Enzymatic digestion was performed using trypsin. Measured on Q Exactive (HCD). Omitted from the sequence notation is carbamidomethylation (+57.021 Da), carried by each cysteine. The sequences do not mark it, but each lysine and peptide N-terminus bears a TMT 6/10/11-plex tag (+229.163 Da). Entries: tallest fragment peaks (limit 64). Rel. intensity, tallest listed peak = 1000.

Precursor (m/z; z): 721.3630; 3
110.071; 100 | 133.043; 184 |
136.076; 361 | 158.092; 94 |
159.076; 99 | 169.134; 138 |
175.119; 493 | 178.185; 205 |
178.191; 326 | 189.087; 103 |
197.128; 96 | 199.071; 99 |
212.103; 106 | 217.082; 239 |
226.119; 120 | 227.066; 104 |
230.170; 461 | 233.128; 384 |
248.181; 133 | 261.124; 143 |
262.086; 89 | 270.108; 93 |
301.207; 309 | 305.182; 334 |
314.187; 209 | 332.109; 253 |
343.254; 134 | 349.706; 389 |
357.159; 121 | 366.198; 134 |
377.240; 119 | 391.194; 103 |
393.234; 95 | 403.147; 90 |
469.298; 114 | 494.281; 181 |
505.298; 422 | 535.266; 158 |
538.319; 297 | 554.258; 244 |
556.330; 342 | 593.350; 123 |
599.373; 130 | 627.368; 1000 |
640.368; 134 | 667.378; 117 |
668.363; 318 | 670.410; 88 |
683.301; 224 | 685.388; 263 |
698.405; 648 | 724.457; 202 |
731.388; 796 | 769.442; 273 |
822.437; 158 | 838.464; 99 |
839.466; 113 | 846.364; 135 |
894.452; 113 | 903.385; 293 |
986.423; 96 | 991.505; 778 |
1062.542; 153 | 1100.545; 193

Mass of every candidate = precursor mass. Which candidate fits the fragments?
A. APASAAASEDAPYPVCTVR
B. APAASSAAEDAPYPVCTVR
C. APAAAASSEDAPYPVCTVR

APASAAASEDAPYPVCTVR (A). The number of matched b and y ions is 14 for A, 11 for B and 11 for C.

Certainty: 99%
What each peak is: b5 (627.368), y6 (731.388), y8 (991.505), b6 (698.405), y1 (175.119), whole tag (230.170), int PY-CO (233.128), imm. Y (136.076), b4 (556.330), b1 (301.207), b4-H2O (538.319), b7 (769.442), int SED (332.109), int SE (217.082), b10 (1100.545), imm. C(cam) (133.043), y4 (535.266), y9 (1062.542), int PY (261.124), int PV-CO (169.134), y6 2+ (366.198), a5 (599.373), int PVC (357.159), b3 (469.298), y7 (894.452), int SE-CO (189.087), int SE-H2O (199.071), int AS (159.076), b8-H2O (838.464), int PV (197.128), y1-NH3 (158.092), int ASED (403.147), int CT (262.086), a6 (670.410)